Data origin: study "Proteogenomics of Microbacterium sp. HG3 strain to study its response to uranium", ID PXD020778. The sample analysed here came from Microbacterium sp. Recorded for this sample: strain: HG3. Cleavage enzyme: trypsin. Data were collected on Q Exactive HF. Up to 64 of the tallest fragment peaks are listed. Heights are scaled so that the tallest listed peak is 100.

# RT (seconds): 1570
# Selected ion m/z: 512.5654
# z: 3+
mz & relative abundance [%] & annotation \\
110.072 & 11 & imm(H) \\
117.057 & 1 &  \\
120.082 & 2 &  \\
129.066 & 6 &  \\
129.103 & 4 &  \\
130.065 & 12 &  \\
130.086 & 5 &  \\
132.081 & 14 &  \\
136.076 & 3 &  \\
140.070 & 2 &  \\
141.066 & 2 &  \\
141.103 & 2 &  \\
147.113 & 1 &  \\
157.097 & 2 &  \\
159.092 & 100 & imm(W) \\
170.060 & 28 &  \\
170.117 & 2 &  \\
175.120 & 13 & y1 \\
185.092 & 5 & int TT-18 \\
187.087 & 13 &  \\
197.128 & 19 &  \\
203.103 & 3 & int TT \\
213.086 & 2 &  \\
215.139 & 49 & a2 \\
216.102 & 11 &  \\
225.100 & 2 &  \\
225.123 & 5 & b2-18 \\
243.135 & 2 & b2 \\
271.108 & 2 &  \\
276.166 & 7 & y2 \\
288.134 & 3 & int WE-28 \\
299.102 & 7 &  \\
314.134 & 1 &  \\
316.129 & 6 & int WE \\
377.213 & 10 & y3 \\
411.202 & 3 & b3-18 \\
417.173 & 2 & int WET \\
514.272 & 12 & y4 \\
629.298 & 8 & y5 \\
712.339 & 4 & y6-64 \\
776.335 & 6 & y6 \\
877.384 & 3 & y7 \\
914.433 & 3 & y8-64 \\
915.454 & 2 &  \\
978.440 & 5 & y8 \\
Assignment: ELWETTM[Oxidation]DHTTR - 99%
Monoisotopic mass: 1534.6722 Da
Error: +1.4 ppm
Share of listed intensity explained: 64%
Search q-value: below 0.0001
Measured neutral mass: 1534.674 Da
Residues the ladder does not order: E1-L2, W3-E4